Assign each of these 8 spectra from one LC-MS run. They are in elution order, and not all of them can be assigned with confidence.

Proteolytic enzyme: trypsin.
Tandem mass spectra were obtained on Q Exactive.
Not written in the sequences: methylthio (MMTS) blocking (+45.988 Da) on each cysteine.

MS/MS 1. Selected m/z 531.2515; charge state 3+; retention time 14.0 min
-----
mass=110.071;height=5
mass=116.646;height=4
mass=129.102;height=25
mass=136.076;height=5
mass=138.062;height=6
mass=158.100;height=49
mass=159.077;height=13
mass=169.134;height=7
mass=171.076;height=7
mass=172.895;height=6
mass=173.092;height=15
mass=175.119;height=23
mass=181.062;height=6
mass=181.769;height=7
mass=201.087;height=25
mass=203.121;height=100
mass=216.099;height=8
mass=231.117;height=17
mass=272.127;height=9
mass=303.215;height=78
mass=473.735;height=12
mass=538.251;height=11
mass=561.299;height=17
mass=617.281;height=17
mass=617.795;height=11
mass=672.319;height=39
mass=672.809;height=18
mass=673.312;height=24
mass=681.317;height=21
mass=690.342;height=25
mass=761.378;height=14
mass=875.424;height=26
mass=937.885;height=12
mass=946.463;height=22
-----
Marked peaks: 175.119 -> y1 +R, 303.215 -> y2 +K, 561.299 -> y4 +E[+14.0157]D, 690.342 -> y5 +E, 761.378 -> y6 +A, 875.424 -> y7 +N, 946.463 -> y8 +A, 473.735 -> y8++, 538.251 -> y9++ +E, 617.281 -> y11++ +SA, 681.317 -> y12++ +Q, 231.117 -> b2 +MV, 673.312 -> y5-NH3, 672.809 -> y12-NH3++, 203.121 -> a2, 159.077 -> internal SA, 173.092 -> internal AE-CO, 201.087 -> internal AE, 216.099 -> internal QS, 272.127 -> internal AEA
Best candidate: MVQSAEANAEE[+14.0157]DKR - moderate, 65% or MVQSAEANAEED[+14.0157]KR - very weak, 25% or anything else - very weak, 10%
The peaks do not settle the modification site.

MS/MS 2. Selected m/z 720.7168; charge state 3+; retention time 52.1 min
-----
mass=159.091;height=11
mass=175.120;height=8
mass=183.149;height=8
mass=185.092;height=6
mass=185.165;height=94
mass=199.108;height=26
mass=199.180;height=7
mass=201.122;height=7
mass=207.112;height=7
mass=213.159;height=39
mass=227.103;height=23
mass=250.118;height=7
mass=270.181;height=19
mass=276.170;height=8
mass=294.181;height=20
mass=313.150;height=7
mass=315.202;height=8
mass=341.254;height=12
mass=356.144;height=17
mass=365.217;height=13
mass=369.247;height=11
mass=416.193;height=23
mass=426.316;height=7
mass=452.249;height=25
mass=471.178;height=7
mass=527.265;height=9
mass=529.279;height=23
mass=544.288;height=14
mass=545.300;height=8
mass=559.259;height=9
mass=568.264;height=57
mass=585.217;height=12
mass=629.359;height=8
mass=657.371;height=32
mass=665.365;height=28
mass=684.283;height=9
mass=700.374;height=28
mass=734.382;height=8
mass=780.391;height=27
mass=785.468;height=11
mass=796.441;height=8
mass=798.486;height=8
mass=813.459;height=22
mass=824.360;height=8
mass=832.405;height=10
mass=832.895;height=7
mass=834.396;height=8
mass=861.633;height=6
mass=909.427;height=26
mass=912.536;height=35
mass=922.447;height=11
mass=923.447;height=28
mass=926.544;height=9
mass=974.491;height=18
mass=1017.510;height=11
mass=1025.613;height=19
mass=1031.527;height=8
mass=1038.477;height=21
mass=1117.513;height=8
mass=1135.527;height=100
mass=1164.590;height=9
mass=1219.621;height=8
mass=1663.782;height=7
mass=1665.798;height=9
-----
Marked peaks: 294.181 -> y2 +FK, 365.217 -> y3 +A, 452.249 -> y4 +S, 665.365 -> y6 +NV, 780.391 -> y7 +N[+0.9840], 909.427 -> y8 +E, 1038.477 -> y9 +E, 1135.527 -> y10 +P, 568.264 -> y10++, 1663.782 -> y15, 832.405 -> y15++, 974.491 -> y18++ +GVK, 213.159 -> b2 +VI, 270.181 -> b3 +G, 369.247 -> b4 +V, 798.486 -> b8, 912.536 -> b9 +N, 1025.613 -> b10 +L, 276.170 -> y2-H2O, 1117.513 -> y10-H2O, 559.259 -> y10-H2O++, 185.165 -> a2, 341.254 -> a4, 199.108 -> internal PE-CO, 227.103 -> internal PE, 356.144 -> internal PEE, 416.193 -> internal PGFN, 529.279 -> internal PGFNL, 585.217 -> internal PEEN[+0.9840]N, 684.283 -> internal PEEN[+0.9840]NV
Best candidate: VIGVKPGFNLPEEN[+0.9840]NVSAFK - strong, 95%
Modified residues: deamidation on N14
Mass error: +1.1 ppm
Share of listed intensity explained: 68%

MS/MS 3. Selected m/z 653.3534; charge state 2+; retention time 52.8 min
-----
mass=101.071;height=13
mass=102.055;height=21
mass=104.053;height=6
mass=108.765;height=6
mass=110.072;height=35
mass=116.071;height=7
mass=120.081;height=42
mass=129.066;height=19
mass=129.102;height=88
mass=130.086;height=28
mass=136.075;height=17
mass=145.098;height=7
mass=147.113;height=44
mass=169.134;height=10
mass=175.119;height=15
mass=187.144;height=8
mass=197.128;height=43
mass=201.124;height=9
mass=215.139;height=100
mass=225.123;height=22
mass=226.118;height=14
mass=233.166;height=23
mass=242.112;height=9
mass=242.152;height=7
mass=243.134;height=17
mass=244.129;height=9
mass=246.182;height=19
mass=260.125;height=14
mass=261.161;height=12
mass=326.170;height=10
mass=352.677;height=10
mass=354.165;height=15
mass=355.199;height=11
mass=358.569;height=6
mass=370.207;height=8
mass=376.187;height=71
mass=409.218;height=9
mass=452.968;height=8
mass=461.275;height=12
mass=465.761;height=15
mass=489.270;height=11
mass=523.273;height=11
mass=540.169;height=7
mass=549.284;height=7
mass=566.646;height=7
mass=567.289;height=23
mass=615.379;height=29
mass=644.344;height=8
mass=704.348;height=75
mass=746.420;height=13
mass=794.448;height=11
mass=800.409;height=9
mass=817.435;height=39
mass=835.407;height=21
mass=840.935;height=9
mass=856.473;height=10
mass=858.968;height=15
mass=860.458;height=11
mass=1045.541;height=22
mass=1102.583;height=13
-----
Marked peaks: no ion series assigned
Best candidate: unassigned

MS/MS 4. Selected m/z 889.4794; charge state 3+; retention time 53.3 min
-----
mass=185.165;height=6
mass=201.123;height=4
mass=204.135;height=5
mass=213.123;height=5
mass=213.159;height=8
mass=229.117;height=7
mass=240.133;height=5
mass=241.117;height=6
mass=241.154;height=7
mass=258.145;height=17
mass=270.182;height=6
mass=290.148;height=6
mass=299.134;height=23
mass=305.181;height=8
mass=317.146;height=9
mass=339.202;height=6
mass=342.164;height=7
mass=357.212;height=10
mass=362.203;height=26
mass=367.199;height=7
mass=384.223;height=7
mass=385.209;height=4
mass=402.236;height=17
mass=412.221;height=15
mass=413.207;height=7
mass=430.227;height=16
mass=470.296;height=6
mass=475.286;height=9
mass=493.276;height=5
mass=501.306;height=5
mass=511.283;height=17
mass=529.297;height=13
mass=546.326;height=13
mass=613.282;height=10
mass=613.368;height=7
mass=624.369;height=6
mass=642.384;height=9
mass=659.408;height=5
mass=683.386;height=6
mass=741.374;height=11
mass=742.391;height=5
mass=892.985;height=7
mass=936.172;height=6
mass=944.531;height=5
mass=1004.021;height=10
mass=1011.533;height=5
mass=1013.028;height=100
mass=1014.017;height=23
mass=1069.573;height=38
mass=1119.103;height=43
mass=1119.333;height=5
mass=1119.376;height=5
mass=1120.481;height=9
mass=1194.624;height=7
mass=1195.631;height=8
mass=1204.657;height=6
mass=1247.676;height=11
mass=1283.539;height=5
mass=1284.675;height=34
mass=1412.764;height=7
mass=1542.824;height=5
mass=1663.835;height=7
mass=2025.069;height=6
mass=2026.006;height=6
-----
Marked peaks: 204.135 -> y2 +GK, 305.181 -> y3 +T, 362.203 -> y4 +G, 475.286 -> y5 +I, 546.326 -> y6 +A, 659.408 -> y7 +L, 944.531 -> y10 +GEV, 1284.675 -> y13 +PDQ, 1412.764 -> y14 +K, 892.985 -> y18++, 2025.069 -> y20 +PE[+14.0157], 1013.028 -> y20++, 1069.573 -> y21++ +L, 1119.103 -> y22++ +V, 1247.676 -> y25++ +SGI, 317.146 -> b4, 430.227 -> b5 +I, 529.297 -> b6 +V, 642.384 -> b7 +L, 1004.021 -> y20-H2O++, 1195.631 -> y24-NH3++, 299.134 -> b4-H2O, 412.221 -> b5-H2O, 511.283 -> b6-H2O, 624.369 -> b7-H2O, 402.236 -> a5, 501.306 -> a6, 185.165 -> internal IV-CO, 201.123 -> internal EV-CO, 213.123 -> internal PE[+14.0157]-CO, 213.159 -> internal IV, 229.117 -> internal EV, 240.133 -> internal EK-H2O, 241.117 -> internal PE[+14.0157], 258.145 -> internal EK, 270.182 -> internal GIV, 342.164 -> internal PE[+14.0157]T, 357.212 -> internal SGIV, 613.282 -> internal PE[+14.0157]TAAE
Best candidate: TASGIVLPE[+14.0157]TAAEKPDQGEVLAIGTGK - moderate, 65% or TASGIVLPETAAE[+14.0157]KPDQGEVLAIGTGK - very weak, 20% or anything else - very weak, 15%
The peaks do not settle the modification site.

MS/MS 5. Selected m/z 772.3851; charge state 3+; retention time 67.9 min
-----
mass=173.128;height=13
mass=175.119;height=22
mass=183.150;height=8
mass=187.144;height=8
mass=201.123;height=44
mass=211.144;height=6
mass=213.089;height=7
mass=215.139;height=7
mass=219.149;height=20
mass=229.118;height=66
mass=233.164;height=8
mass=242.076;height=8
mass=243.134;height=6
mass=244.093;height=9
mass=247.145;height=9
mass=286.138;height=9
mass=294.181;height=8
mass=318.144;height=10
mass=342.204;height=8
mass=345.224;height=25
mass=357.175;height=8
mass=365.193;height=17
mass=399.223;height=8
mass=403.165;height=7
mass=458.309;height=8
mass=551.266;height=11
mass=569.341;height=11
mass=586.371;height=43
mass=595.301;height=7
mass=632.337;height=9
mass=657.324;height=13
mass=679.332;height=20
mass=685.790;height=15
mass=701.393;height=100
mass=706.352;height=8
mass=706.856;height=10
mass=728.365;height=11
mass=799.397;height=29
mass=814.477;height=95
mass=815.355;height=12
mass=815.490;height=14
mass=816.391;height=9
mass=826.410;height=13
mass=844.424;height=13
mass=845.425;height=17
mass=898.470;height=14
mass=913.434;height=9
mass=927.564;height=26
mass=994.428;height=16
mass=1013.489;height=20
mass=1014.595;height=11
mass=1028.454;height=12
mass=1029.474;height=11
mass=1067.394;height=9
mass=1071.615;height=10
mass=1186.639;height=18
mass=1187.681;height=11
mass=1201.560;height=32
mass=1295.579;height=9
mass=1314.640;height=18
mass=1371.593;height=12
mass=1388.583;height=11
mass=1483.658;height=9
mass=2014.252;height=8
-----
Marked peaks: 175.119 -> y1 +R, 345.224 -> y3 +GI, 458.309 -> y4 +L, 586.371 -> y5 +Q, 701.393 -> y6 +D, 814.477 -> y7 +I, 927.564 -> y8 +L, 1014.595 -> y9 +S, 1071.615 -> y10 +G, 1186.639 -> y11 +N[+0.9840], 365.193 -> b3 +LNH, 551.266 -> b4 +W, 679.332 -> b5 +Q, 913.434 -> b7 +FS, 1028.454 -> b8 +D, 1388.583 -> b12, 569.341 -> y5-NH3, 685.790 -> b12-H2O++, 1483.658 -> b13-H2O, 173.128 -> internal SL-CO, 201.123 -> internal SL, 229.118 -> internal ID, 244.093 -> internal DQ, 342.204 -> internal LID, 357.175 -> internal IDQ
Best candidate: LNHWQFSDTN[+0.9840]GSLIDQLGIR - strong, 90%
Modified residues: deamidation on N10
Mass error: -0.3 ppm
Share of listed intensity explained: 58%

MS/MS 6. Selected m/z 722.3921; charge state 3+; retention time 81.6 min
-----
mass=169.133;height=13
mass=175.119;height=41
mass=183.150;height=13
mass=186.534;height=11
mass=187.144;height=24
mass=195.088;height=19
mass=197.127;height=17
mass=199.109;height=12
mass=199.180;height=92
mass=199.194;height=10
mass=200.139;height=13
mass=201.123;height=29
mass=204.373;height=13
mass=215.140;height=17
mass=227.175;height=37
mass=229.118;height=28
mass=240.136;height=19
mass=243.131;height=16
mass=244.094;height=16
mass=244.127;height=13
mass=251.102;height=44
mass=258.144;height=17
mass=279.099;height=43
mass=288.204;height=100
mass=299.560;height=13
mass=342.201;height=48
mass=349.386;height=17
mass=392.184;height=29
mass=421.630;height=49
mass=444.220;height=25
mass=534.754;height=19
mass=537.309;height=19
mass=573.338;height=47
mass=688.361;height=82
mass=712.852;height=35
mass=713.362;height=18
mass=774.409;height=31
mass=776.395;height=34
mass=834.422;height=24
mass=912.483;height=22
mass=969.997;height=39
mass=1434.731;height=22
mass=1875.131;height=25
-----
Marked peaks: 175.119 -> y1 +R, 288.204 -> y2 +L, 573.338 -> y5 +GID, 688.361 -> y6 +N[+0.9840], 1434.731 -> y12, 774.409 -> y13++ +L, 912.483 -> y15++ +YI, 969.997 -> y16++ +D, 227.175 -> b2 +II, 342.201 -> b3 +D, 199.180 -> a2, 201.123 -> internal ID-CO, 229.118 -> internal ID, 251.102 -> internal DY-CO, 279.099 -> internal DY, 392.184 -> internal IDY
Best candidate: IIDYILDEFNKIN[+0.9840]GIDLR - strong, 90%
Modified residues: deamidation on N13
Mass error: +5.9 ppm
Share of listed intensity explained: 59%

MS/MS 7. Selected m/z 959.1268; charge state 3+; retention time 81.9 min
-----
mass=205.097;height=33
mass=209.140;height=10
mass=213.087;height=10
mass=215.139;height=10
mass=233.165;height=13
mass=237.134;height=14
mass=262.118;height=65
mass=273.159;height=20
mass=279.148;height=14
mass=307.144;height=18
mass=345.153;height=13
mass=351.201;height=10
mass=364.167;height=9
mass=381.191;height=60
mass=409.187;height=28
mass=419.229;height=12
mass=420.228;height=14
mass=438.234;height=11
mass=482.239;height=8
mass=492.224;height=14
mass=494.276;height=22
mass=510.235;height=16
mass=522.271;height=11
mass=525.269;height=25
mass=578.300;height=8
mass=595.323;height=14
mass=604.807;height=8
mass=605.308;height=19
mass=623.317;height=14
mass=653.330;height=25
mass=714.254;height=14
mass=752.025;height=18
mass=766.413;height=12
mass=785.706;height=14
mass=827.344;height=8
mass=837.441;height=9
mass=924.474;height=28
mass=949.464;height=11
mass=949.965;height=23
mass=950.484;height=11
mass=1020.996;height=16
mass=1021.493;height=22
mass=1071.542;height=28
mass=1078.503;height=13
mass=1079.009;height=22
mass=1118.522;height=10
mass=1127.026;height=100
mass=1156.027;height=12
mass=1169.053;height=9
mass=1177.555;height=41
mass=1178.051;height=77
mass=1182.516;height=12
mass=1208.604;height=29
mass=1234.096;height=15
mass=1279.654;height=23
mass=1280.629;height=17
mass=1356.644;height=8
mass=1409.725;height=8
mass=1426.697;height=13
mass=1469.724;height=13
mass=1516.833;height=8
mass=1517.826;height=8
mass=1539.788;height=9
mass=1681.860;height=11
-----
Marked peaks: 351.201 -> y3 +GFK, 438.234 -> y4 +S, 525.269 -> y5 +S, 653.330 -> y6 +Q, 766.413 -> y7 +I, 837.441 -> y8 +A, 419.229 -> y8++, 924.474 -> y9 +S, 1071.542 -> y10 +F, 1208.604 -> y11 +H, 604.807 -> y11++, 1279.654 -> y12 +A, 1426.697 -> y13 +F, 1539.788 -> y14 +L, 949.464 -> y18++, 1020.996 -> y19++ +E[+14.0157], 1078.503 -> y20++ +D, 1127.026 -> y21++ +P, 1177.555 -> y22++ +T, 1234.096 -> y23++ +I, 205.097 -> b2 +GF, 262.118 -> b3 +G, 409.187 -> b4 +F, 522.271 -> b5 +I, 623.317 -> b6 +T, 420.228 -> y4-H2O, 1118.522 -> y21-NH3++, 1169.053 -> y22-NH3++, 605.308 -> b6-H2O, 381.191 -> a4, 494.276 -> a5, 595.323 -> a6, 213.087 -> internal PD, 215.139 -> internal IT, 949.965 -> y18++ 13C, 1021.493 -> y19++ 13C, 1079.009 -> y20++ 13C, 1178.051 -> y22++ 13C
Best candidate: GFGFITPDE[+14.0157]GGEDLFAHFSAIQSSGFK - moderate, 70% or GFGFITPDEGGE[+14.0157]DLFAHFSAIQSSGFK - very weak, 5% or GFGFITPD[+14.0157]EGGEDLFAHFSAIQSSGFK - very weak, 5% or anything else - very weak, 20%
The peaks do not settle the modification site.

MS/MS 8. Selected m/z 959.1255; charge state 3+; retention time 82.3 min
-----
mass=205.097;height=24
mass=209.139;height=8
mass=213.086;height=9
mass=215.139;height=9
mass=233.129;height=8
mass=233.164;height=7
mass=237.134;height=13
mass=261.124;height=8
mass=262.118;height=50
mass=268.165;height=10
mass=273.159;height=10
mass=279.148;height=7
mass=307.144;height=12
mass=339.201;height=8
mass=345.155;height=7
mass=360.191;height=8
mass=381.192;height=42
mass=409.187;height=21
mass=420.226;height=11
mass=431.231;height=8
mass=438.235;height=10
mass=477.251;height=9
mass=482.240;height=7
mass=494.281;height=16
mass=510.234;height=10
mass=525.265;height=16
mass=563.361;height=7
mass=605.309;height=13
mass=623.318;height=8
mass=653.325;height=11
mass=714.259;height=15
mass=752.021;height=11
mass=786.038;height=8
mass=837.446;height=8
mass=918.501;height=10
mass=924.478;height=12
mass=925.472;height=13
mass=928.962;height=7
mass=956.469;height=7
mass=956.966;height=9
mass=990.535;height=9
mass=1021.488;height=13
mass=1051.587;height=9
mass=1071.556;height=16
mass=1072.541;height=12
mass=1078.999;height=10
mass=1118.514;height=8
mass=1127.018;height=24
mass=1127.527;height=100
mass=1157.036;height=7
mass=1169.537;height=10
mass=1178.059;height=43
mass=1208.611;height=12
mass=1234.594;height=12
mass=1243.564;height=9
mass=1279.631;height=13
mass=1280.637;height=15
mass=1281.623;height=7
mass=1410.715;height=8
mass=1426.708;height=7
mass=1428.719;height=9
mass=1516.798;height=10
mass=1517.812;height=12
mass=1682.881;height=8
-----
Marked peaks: 438.235 -> y4, 525.265 -> y5 +S, 653.325 -> y6 +Q, 837.446 -> y8 +AI, 924.478 -> y9 +S, 1071.556 -> y10 +F, 1208.611 -> y11 +H, 1279.631 -> y12 +A, 1426.708 -> y13 +F, 956.469 -> y18++, 1127.018 -> y21++ +PDE, 205.097 -> b2 +GF, 262.118 -> b3 +G, 409.187 -> b4 +F, 623.318 -> b6 +IT, 420.226 -> y4-H2O, 1118.514 -> y21-NH3++, 605.309 -> b6-H2O, 381.192 -> a4, 956.966 -> y18++ 13C, 1280.637 -> y12 13C
Best candidate: GFGFITPDEGGE[+14.0157]DLFAHFSAIQSSGFK - weak, 55% or GFGFITPDEGGED[+14.0157]LFAHFSAIQSSGFK - very weak, 20% or GFGFITPDE[+14.0157]GGEDLFAHFSAIQSSGFK - very weak, 5% or anything else - very weak, 20%
The peaks do not settle the modification site.